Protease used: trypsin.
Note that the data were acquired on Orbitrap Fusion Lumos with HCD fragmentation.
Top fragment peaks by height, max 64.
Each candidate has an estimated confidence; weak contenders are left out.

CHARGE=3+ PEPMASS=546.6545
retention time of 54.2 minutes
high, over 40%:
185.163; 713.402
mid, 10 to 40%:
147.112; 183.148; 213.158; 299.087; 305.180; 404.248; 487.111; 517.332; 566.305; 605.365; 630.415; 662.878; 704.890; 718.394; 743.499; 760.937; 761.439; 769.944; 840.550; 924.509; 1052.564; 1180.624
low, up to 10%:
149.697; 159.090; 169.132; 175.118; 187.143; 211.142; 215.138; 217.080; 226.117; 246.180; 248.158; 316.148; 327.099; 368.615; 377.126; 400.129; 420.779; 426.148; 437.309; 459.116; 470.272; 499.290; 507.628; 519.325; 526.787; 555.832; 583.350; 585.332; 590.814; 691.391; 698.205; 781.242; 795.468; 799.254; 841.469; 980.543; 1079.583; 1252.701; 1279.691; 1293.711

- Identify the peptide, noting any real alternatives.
  VLTDVIRPIEQQVK [99%]

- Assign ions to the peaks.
  147.112 [y1], 246.180 [y2], 841.469 [y7], 499.290 [y8²⁺], 555.832 [y9²⁺], 605.365 [y10²⁺], 662.878 [y11²⁺], 713.402 [y12²⁺], 769.944 [y13²⁺], 213.158 [b2], 980.543 [y8-NH3], 704.890 [y12-NH3²⁺], 760.937 [y13-H2O²⁺], 185.163 [a2], 183.148 [internal PI-CO], 187.143 [internal LT-CO], 211.142 [internal PI], 215.138 [internal LT], 217.080 [internal TD], 316.148 [internal TDV], 761.439 [y13-H2O²⁺ isotope]

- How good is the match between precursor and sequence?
  Compared with the calculated m/z (546.6577), the error amounts to -5.8 ppm.

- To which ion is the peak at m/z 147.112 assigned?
  The signal at m/z 147.112 is annotated y1: the last residue (K), charge 1+.

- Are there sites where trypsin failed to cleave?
  Missed cleavages: none.